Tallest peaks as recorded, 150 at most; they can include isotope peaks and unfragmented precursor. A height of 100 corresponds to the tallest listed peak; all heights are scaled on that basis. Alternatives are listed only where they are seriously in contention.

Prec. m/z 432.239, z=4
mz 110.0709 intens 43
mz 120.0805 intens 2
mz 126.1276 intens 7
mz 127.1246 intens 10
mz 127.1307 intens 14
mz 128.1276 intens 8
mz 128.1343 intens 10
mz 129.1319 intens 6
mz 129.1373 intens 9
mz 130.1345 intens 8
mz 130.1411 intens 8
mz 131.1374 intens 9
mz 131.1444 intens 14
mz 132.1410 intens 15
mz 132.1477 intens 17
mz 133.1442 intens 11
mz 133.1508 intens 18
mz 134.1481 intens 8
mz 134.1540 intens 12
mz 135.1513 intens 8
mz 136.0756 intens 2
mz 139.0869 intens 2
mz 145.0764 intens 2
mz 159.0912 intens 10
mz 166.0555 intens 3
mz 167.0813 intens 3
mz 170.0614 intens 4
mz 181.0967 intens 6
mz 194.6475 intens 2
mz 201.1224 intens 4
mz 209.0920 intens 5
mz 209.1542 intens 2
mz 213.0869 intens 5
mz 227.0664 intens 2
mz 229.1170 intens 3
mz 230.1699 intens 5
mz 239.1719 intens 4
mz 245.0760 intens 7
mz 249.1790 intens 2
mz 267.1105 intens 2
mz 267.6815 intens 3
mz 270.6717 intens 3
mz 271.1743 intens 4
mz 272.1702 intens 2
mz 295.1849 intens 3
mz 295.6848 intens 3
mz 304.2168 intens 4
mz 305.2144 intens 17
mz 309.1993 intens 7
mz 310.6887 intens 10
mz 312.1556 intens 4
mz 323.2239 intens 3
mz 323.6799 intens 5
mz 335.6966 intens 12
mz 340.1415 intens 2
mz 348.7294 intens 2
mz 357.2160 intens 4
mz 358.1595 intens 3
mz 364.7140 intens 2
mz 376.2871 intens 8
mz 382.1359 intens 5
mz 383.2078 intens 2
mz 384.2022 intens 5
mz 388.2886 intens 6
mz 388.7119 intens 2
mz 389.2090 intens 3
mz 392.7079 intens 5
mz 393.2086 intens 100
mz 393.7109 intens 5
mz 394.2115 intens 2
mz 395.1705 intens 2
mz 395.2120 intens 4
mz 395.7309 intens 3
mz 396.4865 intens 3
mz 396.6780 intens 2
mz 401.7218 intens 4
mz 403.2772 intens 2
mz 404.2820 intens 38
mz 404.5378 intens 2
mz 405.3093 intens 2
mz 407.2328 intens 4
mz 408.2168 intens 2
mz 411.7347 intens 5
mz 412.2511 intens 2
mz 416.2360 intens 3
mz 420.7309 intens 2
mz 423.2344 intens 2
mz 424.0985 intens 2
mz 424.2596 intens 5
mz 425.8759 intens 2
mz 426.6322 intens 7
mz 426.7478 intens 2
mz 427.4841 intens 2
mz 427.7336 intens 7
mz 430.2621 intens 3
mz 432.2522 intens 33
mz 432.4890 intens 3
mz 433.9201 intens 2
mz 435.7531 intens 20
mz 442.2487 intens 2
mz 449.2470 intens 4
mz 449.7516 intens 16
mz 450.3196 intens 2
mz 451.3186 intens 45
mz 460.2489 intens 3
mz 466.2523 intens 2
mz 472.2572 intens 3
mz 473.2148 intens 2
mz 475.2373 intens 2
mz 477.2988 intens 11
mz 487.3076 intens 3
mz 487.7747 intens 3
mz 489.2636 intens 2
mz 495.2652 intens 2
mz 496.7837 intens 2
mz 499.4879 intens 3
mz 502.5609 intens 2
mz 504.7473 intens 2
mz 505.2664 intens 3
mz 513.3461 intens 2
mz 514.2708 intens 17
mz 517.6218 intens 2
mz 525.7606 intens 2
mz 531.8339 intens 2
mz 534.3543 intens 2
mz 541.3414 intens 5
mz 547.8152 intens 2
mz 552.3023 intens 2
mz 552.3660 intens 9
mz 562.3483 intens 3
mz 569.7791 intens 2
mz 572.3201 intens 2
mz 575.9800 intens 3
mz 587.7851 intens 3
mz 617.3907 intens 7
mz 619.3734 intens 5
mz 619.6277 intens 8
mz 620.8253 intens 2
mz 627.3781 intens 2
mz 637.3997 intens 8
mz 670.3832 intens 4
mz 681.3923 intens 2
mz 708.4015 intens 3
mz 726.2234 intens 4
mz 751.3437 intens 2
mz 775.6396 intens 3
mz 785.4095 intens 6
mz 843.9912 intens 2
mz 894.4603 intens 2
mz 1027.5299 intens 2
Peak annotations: y1 = 451.3186; y2 = 552.3660; b1 = 404.2820; b2 = 541.3414; b2++ = 271.1743; b3 = 670.3832; b3++ = 335.6966; b4 = 785.4095; b4++ = 393.2086; b5++ = 449.7516; b6 = 1027.5299; b6++ = 514.2708; b7++ = 587.7851; y2-H2O = 534.3543; y2-H2O++ = 267.6815; y3-H2O = 681.3923; b4-H2O++ = 384.2022; b6-H2O++ = 505.2664; a1 = 376.2871; a2 = 513.3461; parent-CH4SO++++ = 416.2360; parent-H2O++++ = 427.7336; parent+++ = 575.9800; int DI-CO = 201.1224; int ED-H2O = 227.0664; int DI = 229.1170; int ED = 245.0760; int HE = 267.1105; int EDI = 358.1595; int HED = 382.1359; imm H = 110.0709; tag ion = 305.2144; tag reporter = 126.1276; tag reporter = 127.1246; tag reporter = 127.1307; tag reporter = 128.1276; tag reporter = 128.1343; tag reporter = 129.1319; tag reporter = 129.1373; tag reporter = 130.1345; tag reporter = 130.1411; tag reporter = 131.1374; tag reporter = 131.1444; tag reporter = 132.1410; tag reporter = 132.1477; tag reporter = 133.1442; tag reporter = 133.1508; tag reporter = 134.1481; tag reporter = 134.1540; tag reporter = 135.1513; b4++ 13C = 393.7109; b4++ 13C2 = 394.2115
Putative peptide: [TMTpro]-VHEDIEM[Oxidation]TK[TMTpro]
Conf.: 0.99
Molecular formula: C62[13C]14H126N14[15N]4O24S | Backbone bonds with an ion: 8 of 8 | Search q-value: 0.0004 | Organism: Homo sapiens | Measured neutral mass: 1724.927 Da | Order not fixed by the main ion series: none

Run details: Organism: Homo sapiens. Sample conditions: run type: fraction series; material: spinal cord tissue; extract: high-pH reversed-phase peptide fraction; fraction: 54. The peptides come from proteins digested with trypsin. How were the spectra acquired? On Orbitrap Astral, using HCD.